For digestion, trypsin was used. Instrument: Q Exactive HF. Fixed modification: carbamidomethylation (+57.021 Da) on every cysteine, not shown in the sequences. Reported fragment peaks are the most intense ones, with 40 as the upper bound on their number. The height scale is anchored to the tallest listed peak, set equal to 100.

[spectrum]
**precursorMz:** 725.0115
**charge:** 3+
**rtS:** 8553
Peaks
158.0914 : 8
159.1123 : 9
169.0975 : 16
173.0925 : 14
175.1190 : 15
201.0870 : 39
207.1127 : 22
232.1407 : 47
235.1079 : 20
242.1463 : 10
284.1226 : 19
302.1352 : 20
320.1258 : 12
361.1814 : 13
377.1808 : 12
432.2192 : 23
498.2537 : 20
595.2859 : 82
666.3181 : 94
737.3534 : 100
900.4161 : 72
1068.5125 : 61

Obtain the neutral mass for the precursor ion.
In daltons, 2172.013, from (m/z − 1.00728) × 3.

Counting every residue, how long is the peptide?
The peptide has 20 residues.

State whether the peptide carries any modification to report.
No, none to report.

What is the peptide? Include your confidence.
AETLTFQQADPAYAAYAEGR
Assignment confidence: 99%

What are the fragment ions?
  175.1190 y1
  232.1407 y2
  361.1814 y3
  432.2192 y4
  595.2859 y5
  666.3181 y6
  737.3534 y7
  900.4161 y8
  1068.5125 y10
  201.0870 b2
  302.1352 b3
  158.0914 y1-NH3
  284.1226 b3-H2O
  498.2537 b5-H2O
  173.0925 a2
  169.0975 int(PA)
  207.1127 int(AY-CO)
  235.1079 int(AY)
  377.1808 int(TFQ)